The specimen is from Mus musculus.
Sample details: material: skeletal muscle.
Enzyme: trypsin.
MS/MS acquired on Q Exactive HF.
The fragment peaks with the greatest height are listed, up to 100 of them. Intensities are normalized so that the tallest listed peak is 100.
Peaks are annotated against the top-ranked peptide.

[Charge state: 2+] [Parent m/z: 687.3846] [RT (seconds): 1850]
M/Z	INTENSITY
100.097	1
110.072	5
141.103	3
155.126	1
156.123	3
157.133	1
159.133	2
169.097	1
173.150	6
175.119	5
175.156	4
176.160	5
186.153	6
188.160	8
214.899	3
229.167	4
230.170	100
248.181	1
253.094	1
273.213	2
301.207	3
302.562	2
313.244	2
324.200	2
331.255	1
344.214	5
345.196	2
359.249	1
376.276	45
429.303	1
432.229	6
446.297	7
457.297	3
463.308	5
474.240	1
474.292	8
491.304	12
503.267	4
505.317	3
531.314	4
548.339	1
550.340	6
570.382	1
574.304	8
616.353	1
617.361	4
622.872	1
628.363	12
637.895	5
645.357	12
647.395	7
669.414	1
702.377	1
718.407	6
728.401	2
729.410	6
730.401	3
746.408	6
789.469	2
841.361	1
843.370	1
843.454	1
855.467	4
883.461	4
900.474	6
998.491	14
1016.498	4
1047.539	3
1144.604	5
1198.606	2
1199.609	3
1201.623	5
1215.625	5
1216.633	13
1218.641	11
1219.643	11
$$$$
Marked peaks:
376.276  y1 +K[TMT6plex]
491.304  y2 +N[Deamidated]
628.363  y3 +H
729.410  y4 +T
843.454  y5 +N
900.474  y6 +G
1047.539  y7 +F
474.292  b2 +[TMT6plex]-PF
531.314  b3 +G
645.357  b4 +N
746.408  b5 +T
883.461  b6 +H
998.491  b7 +N[Deamidated]
359.249  y1-17
446.297  a2
617.361  a4
718.407  a5
855.467  a6
110.072  imm(H)
230.170  whole tag
Possible identities:
1) [TMT6plex]-PFGNTHN[Deamidated]K[TMT6plex] | 99%
Modifications: a TMT 6/10/11-plex tag on the N-terminus, deamidation on N7 and a TMT 6/10/11-plex tag on K8
Calculated monoisotopic mass: 1372.7505 Da
Matched intensity: 58%
Cleavages seen: 7 of 7
Organism: Mus musculus
Order not fixed by the main ion series: none